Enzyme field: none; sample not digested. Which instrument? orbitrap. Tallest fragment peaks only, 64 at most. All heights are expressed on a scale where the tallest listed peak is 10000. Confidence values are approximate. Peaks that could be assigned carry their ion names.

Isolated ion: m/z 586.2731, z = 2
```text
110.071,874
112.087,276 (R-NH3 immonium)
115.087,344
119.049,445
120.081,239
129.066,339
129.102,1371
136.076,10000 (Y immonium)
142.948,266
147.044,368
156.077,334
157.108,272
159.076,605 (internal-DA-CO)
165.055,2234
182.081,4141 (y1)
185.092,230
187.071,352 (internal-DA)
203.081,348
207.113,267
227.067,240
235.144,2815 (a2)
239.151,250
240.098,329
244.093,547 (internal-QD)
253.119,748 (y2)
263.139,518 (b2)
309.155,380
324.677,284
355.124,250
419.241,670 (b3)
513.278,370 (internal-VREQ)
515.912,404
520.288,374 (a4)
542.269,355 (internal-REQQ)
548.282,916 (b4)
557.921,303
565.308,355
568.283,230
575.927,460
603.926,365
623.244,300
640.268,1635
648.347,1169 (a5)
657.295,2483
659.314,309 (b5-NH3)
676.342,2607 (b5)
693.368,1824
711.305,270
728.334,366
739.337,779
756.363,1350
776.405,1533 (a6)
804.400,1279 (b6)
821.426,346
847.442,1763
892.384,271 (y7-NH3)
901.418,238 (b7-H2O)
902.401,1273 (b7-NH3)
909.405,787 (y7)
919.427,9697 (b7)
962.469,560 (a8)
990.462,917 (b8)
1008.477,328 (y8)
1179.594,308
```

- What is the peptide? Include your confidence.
  YVREQQDAY 0.99

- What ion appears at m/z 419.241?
  The annotation at m/z 419.241 is b3, which stands for the first 3 residues (YVR), charge 1+.

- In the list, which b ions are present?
  b2, b3, b4, b5, b6, b7 and b8.

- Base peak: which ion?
  What appears at m/z 136.076 is Y immonium, namely the immonium ion of tyrosine.